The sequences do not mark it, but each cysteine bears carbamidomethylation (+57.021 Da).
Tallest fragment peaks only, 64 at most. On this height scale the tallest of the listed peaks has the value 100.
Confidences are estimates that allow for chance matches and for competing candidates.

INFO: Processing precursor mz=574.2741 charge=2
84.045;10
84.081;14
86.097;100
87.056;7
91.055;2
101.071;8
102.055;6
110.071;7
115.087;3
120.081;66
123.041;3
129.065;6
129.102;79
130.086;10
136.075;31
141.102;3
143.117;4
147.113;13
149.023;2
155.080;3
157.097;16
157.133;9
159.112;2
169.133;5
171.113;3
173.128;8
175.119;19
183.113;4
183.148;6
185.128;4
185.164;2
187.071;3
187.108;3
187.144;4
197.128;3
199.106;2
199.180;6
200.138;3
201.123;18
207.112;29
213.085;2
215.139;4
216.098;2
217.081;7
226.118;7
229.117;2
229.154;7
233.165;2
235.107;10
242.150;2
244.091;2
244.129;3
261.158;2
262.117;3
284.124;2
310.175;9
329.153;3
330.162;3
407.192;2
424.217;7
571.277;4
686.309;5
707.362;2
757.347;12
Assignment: GVSFADFNYK
ID confidence: confident
Other contenders: none
Mods: none | Chemical formula: C54H74N12O16 | Calculated monoisotopic mass: 1146.5346 Da | Error: -0.8 ppm | Explained intensity: 52% | Bond coverage: 7 of 9 | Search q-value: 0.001
Interpreted peaks: 84.081 = immonium K-17, 87.056 = immonium N, 120.081 = immonium F, 129.102 = a2, 130.086 = y1-17, 136.075 = immonium Y, 147.113 = y1, 157.097 = b2, 159.112 = internal VS-28, 187.071 = internal AD, 187.108 = internal VS, 207.112 = internal SF-28, 226.118 = b3-18, 235.107 = internal SF, 244.129 = b3, 262.117 = internal FN, 310.175 = y2, 407.192 = y3-17, 424.217 = y3, 686.309 = y5, 757.347 = y6

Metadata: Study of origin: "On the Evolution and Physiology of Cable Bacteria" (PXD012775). The biological material was derived from Candidatus Electronema. Sample details: material: freshwater sediment enrichment lysate. Proteins were subjected to digestion with trypsin. The peptides were measured on Q Exactive. Where isotope peaks gave a fragment's charge, it was converted to its singly charged m/z.